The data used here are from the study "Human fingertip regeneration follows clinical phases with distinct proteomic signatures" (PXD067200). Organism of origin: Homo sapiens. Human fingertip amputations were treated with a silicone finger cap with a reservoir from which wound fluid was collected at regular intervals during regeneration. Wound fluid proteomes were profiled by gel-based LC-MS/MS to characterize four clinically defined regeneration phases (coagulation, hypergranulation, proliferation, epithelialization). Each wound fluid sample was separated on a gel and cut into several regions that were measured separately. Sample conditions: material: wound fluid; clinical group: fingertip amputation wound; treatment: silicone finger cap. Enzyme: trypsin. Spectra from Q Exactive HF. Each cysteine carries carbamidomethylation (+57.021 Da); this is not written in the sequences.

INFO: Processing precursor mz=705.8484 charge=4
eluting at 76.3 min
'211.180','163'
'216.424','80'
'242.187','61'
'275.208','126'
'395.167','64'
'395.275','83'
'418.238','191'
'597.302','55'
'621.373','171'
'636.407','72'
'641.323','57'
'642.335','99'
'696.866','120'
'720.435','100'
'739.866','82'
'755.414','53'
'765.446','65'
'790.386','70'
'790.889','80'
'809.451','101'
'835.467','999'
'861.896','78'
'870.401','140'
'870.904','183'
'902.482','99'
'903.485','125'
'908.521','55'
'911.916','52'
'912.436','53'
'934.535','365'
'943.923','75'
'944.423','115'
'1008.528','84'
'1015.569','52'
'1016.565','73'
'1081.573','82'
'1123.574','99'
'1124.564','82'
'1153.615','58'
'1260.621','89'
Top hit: (+26)-LVRPEVDVM(ox)CTAFHDNEETFLKK, probable
Modified residues: an acetaldehyde adduct on the N-terminus and oxidation on M9 | Monoisotopic mass: 2819.3622 Da | Precursor error: +0.8 ppm | Explained intensity: 74% | Protein: Albumin (ALB, P02768) | Location: 139-161 | Observed mass: 2819.364 Da
Ion assignments:
mz,ion
835.467,b7
934.535,b8
418.238,b7^2
870.904,y14^2+i
621.373,b5
211.180,a2
870.401,y14^2
275.208,y2
944.423,y15^2+i
720.435,b6
1123.574,y9
1260.621,y10
1008.528,y8
395.275,b3
739.866,y12^2
1081.573,b9
790.889,y13^2+i
861.896,y14-NH3^2
943.923,y15^2
636.407,y5
790.386,y13^2
765.446,y6
242.187,internal LK